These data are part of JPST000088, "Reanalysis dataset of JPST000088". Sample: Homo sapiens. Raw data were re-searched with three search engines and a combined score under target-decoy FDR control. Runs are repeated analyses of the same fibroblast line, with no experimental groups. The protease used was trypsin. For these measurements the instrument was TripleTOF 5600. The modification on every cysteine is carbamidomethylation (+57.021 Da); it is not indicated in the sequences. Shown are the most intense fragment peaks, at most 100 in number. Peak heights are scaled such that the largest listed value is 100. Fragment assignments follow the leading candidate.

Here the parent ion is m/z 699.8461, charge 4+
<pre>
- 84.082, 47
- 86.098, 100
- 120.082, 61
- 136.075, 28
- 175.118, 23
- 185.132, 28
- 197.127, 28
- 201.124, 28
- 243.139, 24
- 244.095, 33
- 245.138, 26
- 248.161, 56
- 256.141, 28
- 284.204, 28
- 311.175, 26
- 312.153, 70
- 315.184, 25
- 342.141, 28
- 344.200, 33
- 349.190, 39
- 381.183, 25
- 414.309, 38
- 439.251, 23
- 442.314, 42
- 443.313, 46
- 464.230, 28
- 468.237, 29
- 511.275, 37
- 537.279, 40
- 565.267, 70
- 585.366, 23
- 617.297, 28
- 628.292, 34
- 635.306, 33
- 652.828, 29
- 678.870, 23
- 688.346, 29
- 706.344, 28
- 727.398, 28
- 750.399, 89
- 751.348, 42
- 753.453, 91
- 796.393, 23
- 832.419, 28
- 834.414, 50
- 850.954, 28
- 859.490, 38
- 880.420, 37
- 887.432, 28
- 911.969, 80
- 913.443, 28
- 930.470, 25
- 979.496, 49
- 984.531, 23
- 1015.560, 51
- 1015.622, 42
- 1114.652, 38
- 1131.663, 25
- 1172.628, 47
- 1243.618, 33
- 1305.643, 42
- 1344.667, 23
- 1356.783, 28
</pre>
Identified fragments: 86.098 -> imm. L/I, 565.267 -> y5, 120.082 -> imm. F, 834.414 -> b8, 979.496 -> y9, 751.348 -> y7, 1305.643 -> y13, 349.190 -> y3, 880.420 -> y8, 635.306 -> b6, 688.346 -> b7-H2O, 652.828 -> y25++++, 887.432 -> b9-H2O, 617.297 -> b6-H2O, 706.344 -> b7, 1344.667 -> b13, 175.118 -> y1
Possible peptides:
1. TSGELFAQAPVDQFPGTAVESVTDSSR (90%)
Modifications: none
Theoretical neutral mass: 2795.3250 Da
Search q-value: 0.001
Source protein: Adaptin ear-binding coat-associated protein 2 (NECAP2, Q9NVZ3)
Stretches of unproven order: T1-S2, G3-F6, A9-Q13, P15-A18, S21-V22, T23-D24